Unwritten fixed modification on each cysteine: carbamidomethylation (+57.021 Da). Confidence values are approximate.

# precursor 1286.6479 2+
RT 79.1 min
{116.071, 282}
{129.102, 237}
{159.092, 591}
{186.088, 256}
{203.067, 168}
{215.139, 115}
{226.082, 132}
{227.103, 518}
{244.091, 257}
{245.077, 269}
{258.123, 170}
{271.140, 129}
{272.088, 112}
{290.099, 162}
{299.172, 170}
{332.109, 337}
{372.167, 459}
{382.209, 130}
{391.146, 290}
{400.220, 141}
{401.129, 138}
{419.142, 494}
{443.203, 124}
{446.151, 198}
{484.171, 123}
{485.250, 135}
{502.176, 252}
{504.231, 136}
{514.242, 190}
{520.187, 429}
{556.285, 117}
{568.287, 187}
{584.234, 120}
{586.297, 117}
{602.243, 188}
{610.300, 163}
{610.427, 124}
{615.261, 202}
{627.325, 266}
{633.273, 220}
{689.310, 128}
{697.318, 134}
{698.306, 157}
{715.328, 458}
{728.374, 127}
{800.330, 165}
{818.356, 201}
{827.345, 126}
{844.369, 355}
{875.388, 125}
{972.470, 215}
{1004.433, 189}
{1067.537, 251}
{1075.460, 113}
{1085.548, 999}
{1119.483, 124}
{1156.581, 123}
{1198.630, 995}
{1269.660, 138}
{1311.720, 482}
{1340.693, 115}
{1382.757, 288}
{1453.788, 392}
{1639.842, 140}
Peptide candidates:
* GVNESDIEKLIIAAWGQLTSSDEP: 99%
Molecular formula: C112H178N28O41
Theoretical neutral mass: 2571.2704 Da
Share of listed intensity explained: 72%
Order taken from the database: G1-N3, E4-D6, W15-E23
Fragment matches: 116.071 y1 | 1119.483 y10 | 271.140 b3 | 602.243 b6 | 715.328 b7 | 844.369 b8 | 972.470 b9 | 1085.548 b10 | 1198.630 b11 | 1311.720 b12 | 1382.757 b13 | 1453.788 b14 | 227.103 y2-H2O | 584.234 b6-H2O | 697.318 b7-H2O | 698.306 b7-NH3 | 827.345 b8-NH3 | 1067.537 b10-H2O | 129.102 a2 | 186.088 int GQ | 203.067 int SD | 215.139 int LT | 226.082 int NE-H2O | 244.091 int NE | 245.077 int DE | 258.123 int AW | 272.088 int SSD-H2O | 290.099 int SSD | 299.172 int GQL | 332.109 int ESD | 372.167 int WGQ | 391.146 int TSSD | 400.220 int GQLT | 419.142 int SSDE | 443.203 int AWGQ | 446.151 int NESD | 485.250 int WGQL | 159.092 imm. W

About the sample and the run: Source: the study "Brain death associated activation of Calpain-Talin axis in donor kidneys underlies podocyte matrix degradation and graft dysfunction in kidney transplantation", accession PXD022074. Organism: Homo sapiens. Sample details: run type: fraction series; material: kidney cortex biopsy, pooled; fraction: gel slice 13. The protein sample was treated with trypsin for digestion. Run on Q Exactive HF.